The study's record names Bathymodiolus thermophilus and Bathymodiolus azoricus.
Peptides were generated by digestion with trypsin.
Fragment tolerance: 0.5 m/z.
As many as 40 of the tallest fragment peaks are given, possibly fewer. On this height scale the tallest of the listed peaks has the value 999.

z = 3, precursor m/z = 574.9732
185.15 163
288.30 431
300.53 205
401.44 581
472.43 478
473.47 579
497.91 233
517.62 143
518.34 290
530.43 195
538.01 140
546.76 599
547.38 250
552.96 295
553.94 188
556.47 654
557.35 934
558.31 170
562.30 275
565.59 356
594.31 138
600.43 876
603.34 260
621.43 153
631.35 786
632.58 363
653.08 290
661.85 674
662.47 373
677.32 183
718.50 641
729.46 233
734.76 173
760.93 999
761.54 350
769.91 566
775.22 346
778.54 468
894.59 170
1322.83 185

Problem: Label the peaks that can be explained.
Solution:
288.30 → y2 +IR
401.44 → y3 +I
472.43 → y4 +A
600.43 → y5 +Q
729.46 → y6 +E
473.47 → y8++ +DT
546.76 → y9++ +F
677.32 → y11++ +FL
734.76 → y12++ +D
769.91 → y13++ +A
185.15 → b2 +AL
518.34 → b5 +ADF
631.35 → b6 +L
778.54 → b7 +F
497.91 → b9++ +DT
562.30 → b10++ +E
1322.83 → b12 +QA
661.85 → b12++
718.50 → b13++ +I
775.22 → b14++ +I
538.01 → y9-H2O++
594.31 → y10-H2O++
653.08 → b12-H2O++
603.34 → y10++ or a6

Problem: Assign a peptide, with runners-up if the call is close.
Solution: {"ALADFLFDTEQAIIR": "99%"}